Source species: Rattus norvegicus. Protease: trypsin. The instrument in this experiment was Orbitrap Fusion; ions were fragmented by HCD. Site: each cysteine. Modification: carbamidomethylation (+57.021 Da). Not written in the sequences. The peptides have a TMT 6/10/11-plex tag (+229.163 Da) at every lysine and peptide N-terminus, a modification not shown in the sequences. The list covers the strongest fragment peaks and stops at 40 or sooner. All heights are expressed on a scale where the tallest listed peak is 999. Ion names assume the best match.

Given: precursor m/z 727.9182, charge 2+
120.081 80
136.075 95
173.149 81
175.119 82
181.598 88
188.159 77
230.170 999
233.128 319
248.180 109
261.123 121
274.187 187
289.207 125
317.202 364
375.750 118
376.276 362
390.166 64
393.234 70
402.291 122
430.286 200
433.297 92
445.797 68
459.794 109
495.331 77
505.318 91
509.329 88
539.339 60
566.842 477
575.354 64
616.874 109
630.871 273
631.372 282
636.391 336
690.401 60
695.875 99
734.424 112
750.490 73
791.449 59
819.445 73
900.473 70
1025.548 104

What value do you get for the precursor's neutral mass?
Subtract 1.00728 from the m/z and multiply the result by 2: 1453.822 Da.

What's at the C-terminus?
Lysine, written K.

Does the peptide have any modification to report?
No, there is none to report.

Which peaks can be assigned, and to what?
376.28 [y1 +K], 539.34 [y2 +Y], 636.39 [y3 +P], 1025.55 [y6 +PYE], 317.20 [b1 +S], 430.29 [b2 +L], 690.40 [b4 +PY], 819.45 [b5 +E], 509.33 [b3-H2O], 289.21 [a1], 402.29 [a2], 791.45 [a5], 390.17 [internal-PYE], 136.08 [immonium Y], 230.17 [tag ion]

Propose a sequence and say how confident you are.
* SLPYEPYK (confidence 0.99)

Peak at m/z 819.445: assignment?
The annotation at m/z 819.445 is b5, which stands for the first 5 residues (SLPYE), charge 1+.

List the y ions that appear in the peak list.
y1, y2, y3 and y6.

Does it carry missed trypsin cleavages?
Missed sites: 0.

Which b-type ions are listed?
b1, b2, b4 and b5.